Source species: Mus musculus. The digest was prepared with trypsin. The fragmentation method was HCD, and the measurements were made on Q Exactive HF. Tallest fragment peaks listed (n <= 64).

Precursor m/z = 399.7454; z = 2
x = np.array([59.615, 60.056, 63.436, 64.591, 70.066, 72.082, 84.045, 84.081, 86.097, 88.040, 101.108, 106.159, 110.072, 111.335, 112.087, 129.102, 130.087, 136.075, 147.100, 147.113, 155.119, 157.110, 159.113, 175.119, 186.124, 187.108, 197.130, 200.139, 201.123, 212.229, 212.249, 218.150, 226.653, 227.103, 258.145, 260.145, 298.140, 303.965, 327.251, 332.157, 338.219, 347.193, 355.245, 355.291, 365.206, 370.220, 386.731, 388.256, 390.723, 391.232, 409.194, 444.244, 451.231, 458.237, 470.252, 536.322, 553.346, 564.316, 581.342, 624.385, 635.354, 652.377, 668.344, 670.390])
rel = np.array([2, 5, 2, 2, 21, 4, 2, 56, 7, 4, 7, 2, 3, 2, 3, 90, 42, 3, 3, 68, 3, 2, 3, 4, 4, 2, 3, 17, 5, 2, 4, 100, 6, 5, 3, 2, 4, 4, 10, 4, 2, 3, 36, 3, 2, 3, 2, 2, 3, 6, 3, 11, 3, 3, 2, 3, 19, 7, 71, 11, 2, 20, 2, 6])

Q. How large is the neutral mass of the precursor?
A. Neutral mass: 797.476 Da; formula: (m/z − 1.00728) × 2.

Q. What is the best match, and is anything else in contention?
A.
1) RVVPEAK [95%]

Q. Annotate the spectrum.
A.
mz,ion
147.113,y(1) +K
218.150,y(2) +A
347.193,y(3) +E
444.244,y(4) +P
355.245,b(3) +RVV
226.653,b(4)^2 +P
581.342,b(5) +E
652.377,b(6) +A
129.102,y(1)-H2O
130.087,y(1)-NH3
200.139,y(2)-H2O
201.123,y(2)-NH3
338.219,b(3)-NH3
564.316,b(5)-NH3
635.354,b(6)-NH3
327.251,a(3)
553.346,a(5)
624.385,a(6)
391.232,precursor-NH3^2
197.130,VP internal
227.103,PE internal
298.140,PEA internal
70.066,imm. P
72.082,imm. V
84.045,imm. E-H2O
84.081,imm. K-NH3
101.108,imm. K
112.087,imm. R-NH3

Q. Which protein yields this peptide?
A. Titin (Ttn, A2ASS6), residues 10749 to 10755.

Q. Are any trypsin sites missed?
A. 1, C-terminal to R1.